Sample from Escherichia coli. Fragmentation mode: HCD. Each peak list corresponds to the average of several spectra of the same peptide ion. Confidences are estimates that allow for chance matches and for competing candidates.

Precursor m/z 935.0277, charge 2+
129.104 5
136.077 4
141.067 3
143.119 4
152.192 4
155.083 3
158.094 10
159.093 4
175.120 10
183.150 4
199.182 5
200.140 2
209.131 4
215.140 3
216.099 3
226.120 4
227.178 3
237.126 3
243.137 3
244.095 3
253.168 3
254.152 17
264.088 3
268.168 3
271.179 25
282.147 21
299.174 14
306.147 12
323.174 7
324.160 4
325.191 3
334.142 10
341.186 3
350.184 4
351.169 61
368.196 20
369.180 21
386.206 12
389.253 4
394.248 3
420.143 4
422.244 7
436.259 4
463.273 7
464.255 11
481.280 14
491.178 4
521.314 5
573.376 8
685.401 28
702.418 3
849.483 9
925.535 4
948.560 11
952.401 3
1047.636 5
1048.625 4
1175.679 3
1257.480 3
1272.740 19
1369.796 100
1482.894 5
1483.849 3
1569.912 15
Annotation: {"175.120": "y1 +R", "389.253": "y3 +LT", "573.376": "y5 +AI", "702.418": "y6 +E", "849.483": "y7 +F", "948.560": "y8 +V", "1047.636": "y9 +V", "1175.679": "y10 +Q", "1272.740": "y11 +P", "1369.796": "y12 +P", "685.401": "y12(2+)", "1569.912": "y14 +SL", "158.094": "y1-NH3", "282.147": "b2-H2O", "369.180": "b3-H2O", "199.182": "internal IL-CO", "215.140": "internal LT", "226.120": "internal PQ", "227.178": "internal IL", "323.174": "internal PPQ", "325.191": "internal PQV", "422.244": "internal PPQV", "436.259": "internal LPPQ", "521.314": "internal PPQVV", "1048.625": "y9+i"}
Possible peptides:
#1 (+58.01)-QLSLPPQVVFEAILTR (99%)
Molecular formula: C86H141N21O25; Cleavages seen: 11 of 15; Source protein: Nitrogen regulatory protein (ptsN, P69829); Residues: 42-57